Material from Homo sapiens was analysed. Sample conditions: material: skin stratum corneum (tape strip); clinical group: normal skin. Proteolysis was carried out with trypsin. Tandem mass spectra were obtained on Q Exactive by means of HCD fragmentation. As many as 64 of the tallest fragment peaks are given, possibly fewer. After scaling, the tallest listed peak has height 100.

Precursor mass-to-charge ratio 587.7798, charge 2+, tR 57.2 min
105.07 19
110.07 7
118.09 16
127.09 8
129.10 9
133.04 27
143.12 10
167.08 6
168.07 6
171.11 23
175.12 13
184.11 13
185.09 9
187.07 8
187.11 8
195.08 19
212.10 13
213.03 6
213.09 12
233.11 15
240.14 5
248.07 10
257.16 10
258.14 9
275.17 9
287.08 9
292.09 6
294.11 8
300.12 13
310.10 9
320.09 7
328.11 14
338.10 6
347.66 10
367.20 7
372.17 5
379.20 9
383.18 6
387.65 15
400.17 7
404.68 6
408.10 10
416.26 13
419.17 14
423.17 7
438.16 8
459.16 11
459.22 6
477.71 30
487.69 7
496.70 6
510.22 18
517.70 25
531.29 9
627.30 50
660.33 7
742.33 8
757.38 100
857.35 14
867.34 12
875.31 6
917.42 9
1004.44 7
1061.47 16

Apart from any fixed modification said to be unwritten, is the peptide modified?
Yes, modified as follows: carbamidomethylation on C4.

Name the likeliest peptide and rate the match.
LGSC(+57.02)PEDQLR (confidence 99%)

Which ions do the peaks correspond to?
{"y1": 175.12, "y3": 416.26, "y4": 531.29, "y5": 660.33, "y6": 757.38, "y6++": 379.20, "y7": 917.42, "y8": 1004.44, "y9": 1061.47, "b2": 171.11, "b3": 258.14, "b3-H2O": 240.14, "b4-H2O": 400.17, "a2": 143.12, "C(cam) immonium": 133.04}

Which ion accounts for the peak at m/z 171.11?
What appears at m/z 171.11 is b2, namely the first 2 residues (LG), charge 1+.